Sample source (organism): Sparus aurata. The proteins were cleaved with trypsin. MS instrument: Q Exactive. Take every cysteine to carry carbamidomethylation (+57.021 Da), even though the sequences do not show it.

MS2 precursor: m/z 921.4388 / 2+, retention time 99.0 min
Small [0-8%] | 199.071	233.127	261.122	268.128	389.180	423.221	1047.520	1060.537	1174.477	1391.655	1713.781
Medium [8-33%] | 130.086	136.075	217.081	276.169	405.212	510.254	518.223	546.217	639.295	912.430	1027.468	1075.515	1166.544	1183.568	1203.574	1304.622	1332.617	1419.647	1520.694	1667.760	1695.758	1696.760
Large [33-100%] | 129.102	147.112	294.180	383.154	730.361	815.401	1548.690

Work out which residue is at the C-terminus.
That is lysine (K).

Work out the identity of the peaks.
y1: 147.112
y2: 294.180
y3: 423.221
y4: 510.254
y5: 639.295
y8: 1027.468
y9: 1183.568
y11²⁺: 730.361
b3: 268.128
b4: 383.154
b5: 546.217
b7: 815.401
b9: 1075.515
b10: 1203.574
b11: 1332.617
b12: 1419.647
b13: 1548.690
b14: 1695.758
y1-H2O: 129.102
y1-NH3: 130.086
y2-H2O: 276.169
y3-H2O: 405.212
y9-NH3: 1166.544
a5: 518.223
a9: 1047.520
a11: 1304.622
a12: 1391.655
a13: 1520.694
a14: 1667.760
parent-H2O²⁺: 912.430
int ES-H2O: 199.071
int ES: 217.081
int PY-CO: 233.127
int PY: 261.122
int PYQ: 389.180
Imm-Y: 136.075
b14 isotope: 1696.760

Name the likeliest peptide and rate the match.
[Gln->pyro-Glu]-QGVDYIRPYQESEFK, probability 0.99

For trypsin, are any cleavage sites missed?
No.

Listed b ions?
b3, b4, b5, b7, b9, b10, b11, b12, b13 and b14.